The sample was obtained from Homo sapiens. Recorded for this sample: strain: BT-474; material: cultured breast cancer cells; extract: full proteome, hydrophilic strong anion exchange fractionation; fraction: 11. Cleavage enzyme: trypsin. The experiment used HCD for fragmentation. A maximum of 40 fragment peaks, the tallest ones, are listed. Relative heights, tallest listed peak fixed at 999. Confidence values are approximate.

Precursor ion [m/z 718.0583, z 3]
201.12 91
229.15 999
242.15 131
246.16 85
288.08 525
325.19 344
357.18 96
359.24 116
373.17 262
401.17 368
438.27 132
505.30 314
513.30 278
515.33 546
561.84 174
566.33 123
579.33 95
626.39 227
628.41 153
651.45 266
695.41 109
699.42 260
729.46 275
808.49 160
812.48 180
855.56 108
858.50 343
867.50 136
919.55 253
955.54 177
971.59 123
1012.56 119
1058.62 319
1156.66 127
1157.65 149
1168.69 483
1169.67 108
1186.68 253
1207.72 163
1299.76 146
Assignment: [Carbamyl]-EDLQPVQIQSLETLGVLAR - very strong, 99%
Mods: carbamylation on the N-terminus
Elemental formula: C93H158N26O32
Monoisotopic mass: 2151.1535 Da
Intensity explained: 51%
Backbone bonds with an ion: 13 of 18
Species: Homo sapiens
Neutral mass: 2151.153 Da
Fragment ions:
int SL	201.12
int LQ	242.15
y2	246.16
b2	288.08
int QPV	325.19
int DLQ	357.18
y3	359.24
a3	373.17
b3	401.17
int LQPV	438.27
y5	515.33
int PVQIQ	566.33
y6	628.41
y7	729.46
y15 2+	812.48
y8	858.50
y16-H2O 2+	867.50
y9	971.59
y10	1058.62
y11	1186.68
y12	1299.76